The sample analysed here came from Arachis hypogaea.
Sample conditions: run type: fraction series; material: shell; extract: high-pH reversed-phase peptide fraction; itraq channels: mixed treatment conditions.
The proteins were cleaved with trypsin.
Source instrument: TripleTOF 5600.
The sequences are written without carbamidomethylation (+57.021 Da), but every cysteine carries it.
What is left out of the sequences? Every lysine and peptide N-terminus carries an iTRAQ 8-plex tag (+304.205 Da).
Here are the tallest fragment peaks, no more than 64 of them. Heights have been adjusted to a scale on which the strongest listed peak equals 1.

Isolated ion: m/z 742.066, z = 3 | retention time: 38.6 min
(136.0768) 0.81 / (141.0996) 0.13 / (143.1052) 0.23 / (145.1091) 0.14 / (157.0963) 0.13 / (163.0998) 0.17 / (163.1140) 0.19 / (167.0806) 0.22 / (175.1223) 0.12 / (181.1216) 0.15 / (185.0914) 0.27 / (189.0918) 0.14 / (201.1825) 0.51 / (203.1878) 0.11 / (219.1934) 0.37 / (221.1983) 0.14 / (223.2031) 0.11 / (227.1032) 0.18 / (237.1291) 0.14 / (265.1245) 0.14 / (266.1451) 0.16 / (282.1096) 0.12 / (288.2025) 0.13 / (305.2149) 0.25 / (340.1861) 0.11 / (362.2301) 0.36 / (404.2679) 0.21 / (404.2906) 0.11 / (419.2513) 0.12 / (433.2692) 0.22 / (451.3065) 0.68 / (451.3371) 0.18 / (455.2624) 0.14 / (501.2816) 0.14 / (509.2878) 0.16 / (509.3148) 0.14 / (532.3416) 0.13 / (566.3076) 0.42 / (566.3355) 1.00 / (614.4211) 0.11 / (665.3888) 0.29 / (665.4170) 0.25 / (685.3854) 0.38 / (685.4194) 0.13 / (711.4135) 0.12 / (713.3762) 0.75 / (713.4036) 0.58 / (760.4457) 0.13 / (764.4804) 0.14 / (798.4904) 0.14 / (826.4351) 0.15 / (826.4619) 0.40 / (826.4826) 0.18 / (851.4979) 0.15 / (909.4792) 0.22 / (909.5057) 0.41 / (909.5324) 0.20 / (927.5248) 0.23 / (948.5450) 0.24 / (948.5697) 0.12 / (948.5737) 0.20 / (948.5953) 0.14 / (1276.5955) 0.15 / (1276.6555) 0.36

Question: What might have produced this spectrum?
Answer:
  GFGFITYADPSVVDK (confidence 0.99)

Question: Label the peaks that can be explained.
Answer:
m/z 566.3355: y2+
m/z 665.4170: y3+
m/z 764.4804: y4+
m/z 851.4979: y5+
m/z 948.5697: y6+
m/z 362.2301: b1+
m/z 713.4036: b4+
m/z 826.4826: b5+
m/z 927.5248: b6+
m/z 1276.6555: b9+
m/z 909.5057: b6-H2O+
m/z 136.0768: imm. Y
m/z 305.2149: tag ion

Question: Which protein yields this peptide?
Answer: RRM domain-containing protein (Ahy_B05g074493, A0A444YZ31), residues 2324 to 2338; the same sequence is also encoded elsewhere (other genes: 1).

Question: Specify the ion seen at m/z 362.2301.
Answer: The m/z 362.2301 peak is b1+, meaning the first residue (G), charge 1+.